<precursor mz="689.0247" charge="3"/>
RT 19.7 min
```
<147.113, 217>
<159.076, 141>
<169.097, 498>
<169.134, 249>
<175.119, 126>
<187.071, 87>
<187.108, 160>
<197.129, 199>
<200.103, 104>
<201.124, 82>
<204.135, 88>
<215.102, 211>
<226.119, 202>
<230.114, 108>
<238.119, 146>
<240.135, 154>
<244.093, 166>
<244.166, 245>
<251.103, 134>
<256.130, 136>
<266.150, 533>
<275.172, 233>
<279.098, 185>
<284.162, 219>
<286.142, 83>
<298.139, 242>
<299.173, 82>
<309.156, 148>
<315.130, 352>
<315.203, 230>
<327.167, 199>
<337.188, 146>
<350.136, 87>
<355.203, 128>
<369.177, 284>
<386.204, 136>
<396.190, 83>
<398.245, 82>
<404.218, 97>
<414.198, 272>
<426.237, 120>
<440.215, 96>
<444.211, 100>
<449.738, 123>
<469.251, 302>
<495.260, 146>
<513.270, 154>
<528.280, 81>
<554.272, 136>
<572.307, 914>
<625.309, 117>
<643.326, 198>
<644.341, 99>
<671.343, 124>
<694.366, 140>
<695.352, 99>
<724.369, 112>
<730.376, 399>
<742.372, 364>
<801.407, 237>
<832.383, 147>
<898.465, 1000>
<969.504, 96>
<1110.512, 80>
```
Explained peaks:
- 898.465: y10
- 572.307: y6
- 266.150: internal PVS-H2O
- 169.097: internal AP
- 730.376: y8
- 742.372: b9
- 315.130: internal DAGA
- 369.177: internal APAE
- 414.198: b5
- 169.134: internal PV-CO
- 298.139: internal PAE
- 801.407: y9
- 275.172: y3
- 284.162: internal PVS
- 147.113: y1
- 215.102: b2
- 327.167: internal SAAP
- 197.129: internal PV
- 244.093: internal DAG
- 187.108: a2
- 240.135: internal AAP
- 513.270: b6
- 495.260: b6-H2O
- 238.119: internal PAS-H2O
- 159.076: internal SA
- 256.130: internal PAS
- 386.204: y4-H2O
- 671.343: b8
- 449.738: y10(2+)
- 426.237: internal PVSAA
- 724.369: b9-H2O
- 230.114: internal SAA
- 200.103: internal AGA
- 404.218: y4
- 969.504: y11
- 204.135: y2
- 187.071: internal DA
- 396.190: b5-H2O
- 286.142: b3
- 299.173: internal AGAV
Hits: {"VDAGAVSAAPVSAAPASAPAEAGK": "99%"}
PTMs: none
Monoisotopic mass: 2064.0487 Da
Mass error: +1.7 ppm
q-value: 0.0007
Protein: Putative Cytochrome c (NITMOv2_0731, A0A0K2G980)
Position in protein: 159-182
Order not shown by the fragments: V1-D2, G4-A5, S7-A8, P10-A13, S17-A18, P19-A20

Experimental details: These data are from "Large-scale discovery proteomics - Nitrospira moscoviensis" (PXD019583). This one is from Nitrospira moscoviensis. Sample details: strain: M-1; genome: NZ_CP011801.1; material: cells; medium: NOB mineral salts medium with nitrite; setting: membrane bioreactor, steady state; extract: membrane protein fraction (DDM solubilised). Proteins were proteolysed with trypsin. Tandem mass spectra were obtained on Q Exactive.